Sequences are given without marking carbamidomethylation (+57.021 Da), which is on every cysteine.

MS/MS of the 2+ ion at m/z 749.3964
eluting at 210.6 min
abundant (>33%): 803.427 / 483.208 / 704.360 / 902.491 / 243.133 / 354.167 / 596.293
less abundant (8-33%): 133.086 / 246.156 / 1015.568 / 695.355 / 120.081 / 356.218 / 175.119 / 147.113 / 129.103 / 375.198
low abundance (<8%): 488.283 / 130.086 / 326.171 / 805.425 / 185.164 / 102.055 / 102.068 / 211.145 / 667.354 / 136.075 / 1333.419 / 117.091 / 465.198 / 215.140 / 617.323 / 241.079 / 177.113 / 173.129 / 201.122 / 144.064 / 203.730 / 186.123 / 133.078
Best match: [Gln->pyro-Glu]-QELELVVSELEAR [firm]
Modifications: cyclisation to pyroglutamate on the N-terminus
Calculated mass: 1496.7722 Da
Explained intensity: 80%
Protein: Myosin-14 (MYH14, Q7Z406)
Precursor neutral mass: 1496.778 Da
Labelled peaks: E immonium = 102.055 | y1 = 175.119 | int. EL-CO = 215.140 | b2 = 241.079 | int. EL = 243.133 | y2 = 246.156 | a3 = 326.171 | b3 = 354.167 | int. LEL = 356.218 | y3 = 375.198 | b4-H2O = 465.198 | b4 = 483.208 | y4 = 488.283 | b5 = 596.293 | y5 = 617.323 | b6 = 695.355 | y6 = 704.360 | y7 = 803.427 | y8 = 902.491 | y9 = 1015.568

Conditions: The sample derives from Homo sapiens. Experimental condition: method: Q Exactive, LC-MS/MS. Digestion enzyme: trypsin. The data were collected using HCD fragmentation.